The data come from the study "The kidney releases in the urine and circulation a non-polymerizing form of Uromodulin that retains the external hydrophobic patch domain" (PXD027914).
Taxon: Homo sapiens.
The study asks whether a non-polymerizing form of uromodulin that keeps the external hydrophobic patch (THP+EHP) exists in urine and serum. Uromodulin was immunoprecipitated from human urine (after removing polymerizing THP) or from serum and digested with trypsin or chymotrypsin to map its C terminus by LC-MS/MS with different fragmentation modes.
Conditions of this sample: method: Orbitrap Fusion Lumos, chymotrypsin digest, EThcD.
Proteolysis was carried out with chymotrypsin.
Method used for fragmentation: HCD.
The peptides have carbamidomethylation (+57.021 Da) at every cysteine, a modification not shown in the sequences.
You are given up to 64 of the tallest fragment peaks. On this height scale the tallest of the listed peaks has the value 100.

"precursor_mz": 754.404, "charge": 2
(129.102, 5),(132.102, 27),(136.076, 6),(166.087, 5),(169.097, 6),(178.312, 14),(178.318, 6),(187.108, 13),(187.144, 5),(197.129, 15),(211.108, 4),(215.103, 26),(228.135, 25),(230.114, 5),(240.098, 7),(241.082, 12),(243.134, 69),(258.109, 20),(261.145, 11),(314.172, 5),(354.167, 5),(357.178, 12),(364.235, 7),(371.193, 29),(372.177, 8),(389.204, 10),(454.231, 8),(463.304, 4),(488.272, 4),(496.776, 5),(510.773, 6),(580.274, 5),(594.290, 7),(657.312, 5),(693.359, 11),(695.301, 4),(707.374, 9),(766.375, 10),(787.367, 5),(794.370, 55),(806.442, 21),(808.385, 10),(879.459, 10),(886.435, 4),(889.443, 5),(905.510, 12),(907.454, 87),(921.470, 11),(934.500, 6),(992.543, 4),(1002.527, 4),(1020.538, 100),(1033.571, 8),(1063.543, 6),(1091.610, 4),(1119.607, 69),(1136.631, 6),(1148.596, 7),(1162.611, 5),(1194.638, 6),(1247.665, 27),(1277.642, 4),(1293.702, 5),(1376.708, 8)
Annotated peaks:
  132.10 y1+
  261.15 y2+
  389.20 y3+
  488.27 y4+
  1194.64 y10+
  1293.70 y11+
  215.10 b2+
  314.17 b3+
  657.31 b6+
  794.37 b7+
  907.45 b8+
  454.23 b8++
  1020.54 b9+
  510.77 b9++
  1119.61 b10+
  1247.67 b11+
  1376.71 b12+
  243.13 y2-H2O+
  371.19 y3-H2O+
  372.18 y3-NH3+
  889.44 b8-H2O+
  1002.53 b9-H2O+
  187.11 a2+
  766.38 a7+
  879.46 a8+
  992.54 a9+
  1091.61 a10+
  228.14 internal VQ
  230.11 internal QE-CO
  240.10 internal QE-H2O
  258.11 internal QE
  357.18 internal VQE
  364.24 internal LHI
  463.30 internal HIIV
Proposed peptide: VDVDDLHIIVQEL (prob. 99%)
Mods: none
Elemental formula: C67H110N16O23
Theoretical neutral mass: 1506.7930 Da
Share of listed intensity explained: 75%
Backbone bonds with an ion: 9 of 12
Taxon: Homo sapiens
Neutral mass: 1506.793 Da
Stretches of unproven order: V1-D2, D4-L6